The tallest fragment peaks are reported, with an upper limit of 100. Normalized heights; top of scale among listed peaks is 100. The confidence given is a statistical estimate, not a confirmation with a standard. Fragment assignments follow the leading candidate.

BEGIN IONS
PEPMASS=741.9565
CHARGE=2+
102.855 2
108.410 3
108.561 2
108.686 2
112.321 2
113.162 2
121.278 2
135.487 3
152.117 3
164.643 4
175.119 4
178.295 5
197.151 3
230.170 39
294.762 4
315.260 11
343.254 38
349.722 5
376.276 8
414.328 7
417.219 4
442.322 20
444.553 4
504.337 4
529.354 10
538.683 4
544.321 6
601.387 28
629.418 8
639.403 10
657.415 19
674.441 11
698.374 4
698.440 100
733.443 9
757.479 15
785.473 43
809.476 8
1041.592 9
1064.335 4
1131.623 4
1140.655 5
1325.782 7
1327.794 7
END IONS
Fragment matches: 376.276 y1 +K[TMT6plex]; 504.337 y2 +Q; 601.387 y3 +P; 698.440 y4 +P; 349.722 y4(2+); 1041.592 y7 +SQQ; 1140.655 y8 +V; 343.254 b1 +[TMT6plex]-L; 442.322 b2 +V; 529.354 b3 +S; 657.415 b4 +Q; 785.473 b5 +Q; 809.476 y5-NH3; 639.403 b4-H2O; 315.260 a1; 414.328 a2; 629.418 a4; 757.479 a5; 733.443 p-NH3(2+); 230.170 whole tag
Peptide: [TMT6plex]-LVSQQPPQK[TMT6plex] (very strong)
PTMs: a TMT 6/10/11-plex tag on the N-terminus and a TMT 6/10/11-plex tag on K9 | Formula: C61[13C]8H117N15[15N]2O18 | Mass error: +0.9 ppm | Intensity explained: 81% | Measured neutral mass: 1481.898 Da | Order not shown by the fragments: none

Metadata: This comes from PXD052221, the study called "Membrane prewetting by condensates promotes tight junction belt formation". Species of origin: Canis lupus familiaris. Time-resolved APEX2 proximity proteomics of ZO-1 in MDCK-II cells after a calcium switch, to follow how tight junction composition changes during belt assembly. Samples are compared with the calcium-depleted state (time zero) using TMT10plex labelling. Digestion enzyme: trypsin. Analysis was carried out on Orbitrap Fusion Lumos.